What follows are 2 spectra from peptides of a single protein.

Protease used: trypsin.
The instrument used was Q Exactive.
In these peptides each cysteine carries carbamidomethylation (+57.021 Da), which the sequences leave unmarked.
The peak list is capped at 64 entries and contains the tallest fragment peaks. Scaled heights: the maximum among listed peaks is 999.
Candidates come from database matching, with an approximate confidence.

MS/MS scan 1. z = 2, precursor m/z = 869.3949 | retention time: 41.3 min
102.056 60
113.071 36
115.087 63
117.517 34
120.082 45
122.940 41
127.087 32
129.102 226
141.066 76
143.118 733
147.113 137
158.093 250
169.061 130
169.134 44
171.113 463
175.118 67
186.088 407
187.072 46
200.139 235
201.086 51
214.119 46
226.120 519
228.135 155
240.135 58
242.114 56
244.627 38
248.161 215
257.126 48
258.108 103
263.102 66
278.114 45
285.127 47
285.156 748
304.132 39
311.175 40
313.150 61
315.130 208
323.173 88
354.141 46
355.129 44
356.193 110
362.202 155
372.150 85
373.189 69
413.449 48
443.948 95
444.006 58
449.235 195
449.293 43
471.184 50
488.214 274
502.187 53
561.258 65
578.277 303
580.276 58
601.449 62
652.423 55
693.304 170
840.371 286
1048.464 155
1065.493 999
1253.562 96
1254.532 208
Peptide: AVNAEGMPQFDESNTK
Conf.: very high, 99%
What each peak is: 102.056 = imm E | 120.082 = imm F | 129.102 = y1-H2O | 143.118 = a2 | 147.113 = y1 | 158.093 = NA-CO internal | 169.061 = EG-H2O internal | 171.113 = b2 | 186.088 = NA internal | 187.072 = EG internal | 201.086 = AE internal | 214.119 = VN internal | 226.120 = PQ internal | 248.161 = y2 | 258.108 = AEG internal | 263.102 = FD internal | 285.156 = b3 | 315.130 = NAE internal | 356.193 = b4 | 362.202 = y3 | 372.150 = NAEG internal | 373.189 = PQF internal | 449.235 = y4 | 488.214 = PQFD internal | 578.277 = y5 | 693.304 = y6 | 840.371 = y7 | 1048.464 = y9-NH3 | 1065.493 = y9

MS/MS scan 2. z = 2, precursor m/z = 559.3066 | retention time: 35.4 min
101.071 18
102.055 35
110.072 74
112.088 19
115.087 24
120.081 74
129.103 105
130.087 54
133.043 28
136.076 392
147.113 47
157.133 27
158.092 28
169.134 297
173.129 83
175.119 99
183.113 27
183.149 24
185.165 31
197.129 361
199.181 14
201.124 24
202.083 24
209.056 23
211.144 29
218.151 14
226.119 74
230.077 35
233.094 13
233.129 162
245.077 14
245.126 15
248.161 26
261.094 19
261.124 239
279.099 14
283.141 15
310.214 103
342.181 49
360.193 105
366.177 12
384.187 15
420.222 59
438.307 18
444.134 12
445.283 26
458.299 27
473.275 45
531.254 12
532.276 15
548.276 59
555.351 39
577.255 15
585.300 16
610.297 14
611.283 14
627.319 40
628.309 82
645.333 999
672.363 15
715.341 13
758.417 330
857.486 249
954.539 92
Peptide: YPVLPQGTSR
Conf.: very high, 99%
What each peak is: 101.071 = imm Q | 112.088 = imm R-NH3 | 136.076 = imm Y | 158.092 = y1-NH3 | 169.134 = PV-CO internal | 175.119 = y1 | 183.149 = LP-CO internal | 197.129 = PV internal | 211.144 = LP internal | 226.119 = PQ internal | 233.129 = a2 | 245.126 = y2-NH3 | 261.124 = b2 | 283.141 = PQG internal | 310.214 = PVL internal | 342.181 = b3-H2O | 360.193 = b3 | 384.187 = PQGT internal | 420.222 = y4 | 445.283 = a4 | 473.275 = b4 | 531.254 = y5-NH3 | 548.276 = y5 | 627.319 = y6-H2O | 628.309 = y6-NH3 | 645.333 = y6 | 758.417 = y7 | 857.486 = y8 | 954.539 = y9

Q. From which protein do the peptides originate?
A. Ig-like domain-containing protein (HMPREF9195_00071, A0AA87TFY7, Treponema medium).

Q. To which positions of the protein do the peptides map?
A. AVNAEGMPQFDESNTK (47-62), YPVLPQGTSR (741-750).

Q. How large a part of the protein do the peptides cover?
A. 3%, that is 26 of 833 residues.